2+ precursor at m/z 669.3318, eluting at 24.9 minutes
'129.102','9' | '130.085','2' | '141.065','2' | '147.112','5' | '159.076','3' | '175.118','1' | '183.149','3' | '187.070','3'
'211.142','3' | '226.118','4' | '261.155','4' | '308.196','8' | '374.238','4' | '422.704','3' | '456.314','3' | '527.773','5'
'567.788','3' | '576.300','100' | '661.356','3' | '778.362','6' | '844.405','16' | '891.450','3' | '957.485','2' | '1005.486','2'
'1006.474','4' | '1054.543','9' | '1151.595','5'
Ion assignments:
y1: 147.112
y2: 261.155
y3: 374.238
y7: 844.405
y7^2: 422.704
y8: 957.485
y9: 1054.543
y9^2: 527.773
y10: 1151.595
y10^2: 576.300
b2: 187.070
y1-18: 129.102
y1-17: 130.085
y10-17^2: 567.788
a2: 159.076
internal PL-28: 183.149
internal PL: 211.142
internal PPL: 308.196
Suggested sequence: GEPPLPEEDLNK
Estimated confidence: almost certain
PTMs: none | Elemental formula: C58H92N14O22 | Monoisotopic mass: 1336.6511 Da | Share of listed intensity explained: 87% | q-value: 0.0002 | From protein: Eukaryotic translation initiation factor 3 subunit H (NEZAVI_LOCUS480, A0A9P0H0U4) | Position in protein: 265-276 | Precursor neutral mass: 1336.649 Da

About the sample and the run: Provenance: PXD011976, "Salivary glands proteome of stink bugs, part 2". Sample species: Nezara viridula. Recorded for this sample: material: salivary glands; sex and stage: mature female; extract: soluble protein extract, trypsin digest. Proteolytic enzyme: trypsin. Mass spectrometer: Q Exactive Plus.